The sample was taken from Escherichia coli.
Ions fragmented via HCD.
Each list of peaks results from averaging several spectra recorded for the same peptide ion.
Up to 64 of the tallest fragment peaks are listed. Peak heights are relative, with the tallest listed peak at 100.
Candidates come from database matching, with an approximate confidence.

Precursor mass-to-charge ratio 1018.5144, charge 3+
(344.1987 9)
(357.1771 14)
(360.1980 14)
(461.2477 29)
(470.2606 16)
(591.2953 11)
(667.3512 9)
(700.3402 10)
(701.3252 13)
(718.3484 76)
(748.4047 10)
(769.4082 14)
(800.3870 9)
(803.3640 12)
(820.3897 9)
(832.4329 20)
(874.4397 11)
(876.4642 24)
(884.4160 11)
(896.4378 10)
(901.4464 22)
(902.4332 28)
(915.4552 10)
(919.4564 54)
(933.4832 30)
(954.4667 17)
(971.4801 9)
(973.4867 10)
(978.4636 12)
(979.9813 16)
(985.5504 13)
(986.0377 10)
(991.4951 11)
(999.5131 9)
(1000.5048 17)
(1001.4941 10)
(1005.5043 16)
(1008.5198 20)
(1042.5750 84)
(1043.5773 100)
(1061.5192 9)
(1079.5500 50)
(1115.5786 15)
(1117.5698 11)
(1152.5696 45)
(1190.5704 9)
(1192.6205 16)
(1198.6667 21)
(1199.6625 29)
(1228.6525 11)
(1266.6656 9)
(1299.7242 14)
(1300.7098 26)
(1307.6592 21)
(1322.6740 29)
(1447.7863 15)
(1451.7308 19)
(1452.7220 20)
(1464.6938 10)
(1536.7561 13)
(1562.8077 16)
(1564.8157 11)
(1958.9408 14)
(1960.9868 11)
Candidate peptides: {"VLNAGDGSNQHPTQTLLDLFTIQETQGR": "90%"}
Molecular formula: C130H209N39O46; Explained intensity: 20%; Source protein: Aspartate carbamoyltransferase catalytic subunit (pyrB, P0A786); Position in protein: 125-152; Order not shown by the fragments: V1-P12, T13-L17, T21-I22, Q23-E24, Q26-R28
Explained peaks: {"y6": 718.35, "y9": 1079.55, "y4": 461.25, "y11": 1307.66, "y10": 1192.62, "y3": 360.20, "y6-17": 701.33, "y6-18": 700.34, "y8-17": 915.46, "b12": 1190.57, "b20^2": 1061.52}